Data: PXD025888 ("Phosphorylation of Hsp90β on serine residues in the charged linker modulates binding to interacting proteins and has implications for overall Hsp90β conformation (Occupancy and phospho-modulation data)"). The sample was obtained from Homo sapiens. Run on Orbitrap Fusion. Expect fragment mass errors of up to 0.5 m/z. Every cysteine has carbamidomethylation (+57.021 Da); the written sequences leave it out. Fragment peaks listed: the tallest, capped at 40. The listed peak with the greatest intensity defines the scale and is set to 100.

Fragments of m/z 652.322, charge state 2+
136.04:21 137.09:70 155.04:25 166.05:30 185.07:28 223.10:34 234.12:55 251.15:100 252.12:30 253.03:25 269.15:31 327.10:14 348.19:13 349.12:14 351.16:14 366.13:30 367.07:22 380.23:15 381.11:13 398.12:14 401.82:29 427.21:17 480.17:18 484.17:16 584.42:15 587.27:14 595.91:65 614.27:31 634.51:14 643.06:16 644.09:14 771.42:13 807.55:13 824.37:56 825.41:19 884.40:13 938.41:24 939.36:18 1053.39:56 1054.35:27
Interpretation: LHDNPLTDENK(+8), near certain
Theoretical neutral mass: 1302.6295 Da; Protein: N-alpha-acetyltransferase 15, NatA auxiliary subunit (NAA15, Q9BXJ9); Location: 568-578; Taxon: Homo sapiens; Order not shown by the fragments: P5-L6, T7-D8
Fragment matches: b2 = 251.15, y1-H2O = 137.09, y10²⁺ = 595.91, y7 = 824.37, y9 = 1053.39, a2 = 223.10, y5 = 614.27, y2 = 269.15, b3 = 366.13, y9+i = 1054.35, y1 = 155.04, y8 = 938.41, y7+i = 825.41, y8+i = 939.36, b4 = 480.17, y3-H2O = 380.23, b3-NH3 = 349.12, y3 = 398.12, b3-H2O = 348.19